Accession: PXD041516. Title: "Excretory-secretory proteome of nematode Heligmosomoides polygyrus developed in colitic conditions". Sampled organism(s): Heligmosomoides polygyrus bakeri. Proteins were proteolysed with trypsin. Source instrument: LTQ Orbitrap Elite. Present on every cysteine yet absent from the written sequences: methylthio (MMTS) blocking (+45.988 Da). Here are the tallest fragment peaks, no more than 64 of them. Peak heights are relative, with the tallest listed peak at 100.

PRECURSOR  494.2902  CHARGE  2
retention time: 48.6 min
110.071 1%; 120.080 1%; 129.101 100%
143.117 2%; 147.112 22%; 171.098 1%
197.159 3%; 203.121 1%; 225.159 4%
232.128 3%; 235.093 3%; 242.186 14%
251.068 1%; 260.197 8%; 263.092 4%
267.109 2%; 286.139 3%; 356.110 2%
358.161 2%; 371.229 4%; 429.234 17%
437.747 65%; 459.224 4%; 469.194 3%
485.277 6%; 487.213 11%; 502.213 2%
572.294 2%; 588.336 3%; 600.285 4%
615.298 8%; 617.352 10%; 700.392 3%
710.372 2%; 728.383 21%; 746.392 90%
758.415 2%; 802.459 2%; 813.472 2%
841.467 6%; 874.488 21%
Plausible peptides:
1. LKEEDLIK, probability 65%
2. IKEEDLIK, probability 30%
I/L variants: identical fragment masses.
Fragment annotation, taking the likeliest candidate: y1-H2O (129.101); y1 (147.112); b2-NH3 (225.159); b2 (242.186); y2 (260.197); internal-EDL (358.161); b3 (371.229); y7-NH3 2+ (429.234); y7 2+ (437.747); internal-KEED (502.213); b5 (615.298); y5 (617.352); a6 (700.392); b6-H2O (710.372); b6 (728.383); y6 (746.392); a7 (813.472); b7 (841.467); y7 (874.488)